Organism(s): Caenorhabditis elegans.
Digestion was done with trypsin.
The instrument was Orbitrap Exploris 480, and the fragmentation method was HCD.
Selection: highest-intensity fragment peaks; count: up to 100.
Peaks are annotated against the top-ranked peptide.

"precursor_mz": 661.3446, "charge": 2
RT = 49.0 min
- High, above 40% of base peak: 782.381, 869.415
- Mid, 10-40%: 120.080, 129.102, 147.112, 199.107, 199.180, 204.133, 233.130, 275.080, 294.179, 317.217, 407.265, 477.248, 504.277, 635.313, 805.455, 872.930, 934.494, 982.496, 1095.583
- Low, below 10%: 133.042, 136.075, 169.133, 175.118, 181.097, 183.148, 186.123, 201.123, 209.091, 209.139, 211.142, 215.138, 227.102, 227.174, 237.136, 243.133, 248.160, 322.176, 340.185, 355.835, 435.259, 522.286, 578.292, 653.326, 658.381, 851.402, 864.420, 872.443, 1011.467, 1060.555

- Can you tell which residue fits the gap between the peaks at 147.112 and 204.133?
  Subtraction gives 57.021, which matches the residue mass of glycine (G) (57.021).

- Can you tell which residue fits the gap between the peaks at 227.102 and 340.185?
  They sit 113.083 apart, and that matches leucine or isoleucine (L/I) (residue mass 113.084).

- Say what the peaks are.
  y1 +K at 147.11; y2 +G at 204.13; y3 +L at 317.22; y4 +C(+57.02) at 477.25; y5 +T at 578.29; y6 +G at 635.31; y7 +F at 782.38; y8 +S at 869.42; y9 +L at 982.50; y10 +L at 1095.58; b2 +EP at 227.10; b3 +L at 340.19; y1-H2O at 129.10; y2-H2O at 186.12; y8-H2O at 851.40; b2-H2O at 209.09; b3-H2O at 322.18; b4-H2O at 435.26; b5-H2O at 522.29; a2 at 199.11; int. PL-CO at 183.15; int. LL-CO at 199.18; int. LS at 201.12; int. PL at 211.14; int. LL at 227.17; immonium F at 120.08; immonium C(cam) at 133.04

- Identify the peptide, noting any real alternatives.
  EPLLSFGTC(+57.02)LGK, probability 99%

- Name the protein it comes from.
  60S ribosome subunit biogenesis protein NIP7 homolog (C43E11.9, P91154), residues 61 to 72.

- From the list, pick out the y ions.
  y1, y2, y3, y4, y5, y6, y7, y8, y9 and y10.

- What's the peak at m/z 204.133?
  The peak at m/z 204.133 is y2: the last 2 residues (GK), charge 1+.

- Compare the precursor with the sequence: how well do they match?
  The calculated m/z equals 661.3447; accordingly, the error equals -0.1 ppm.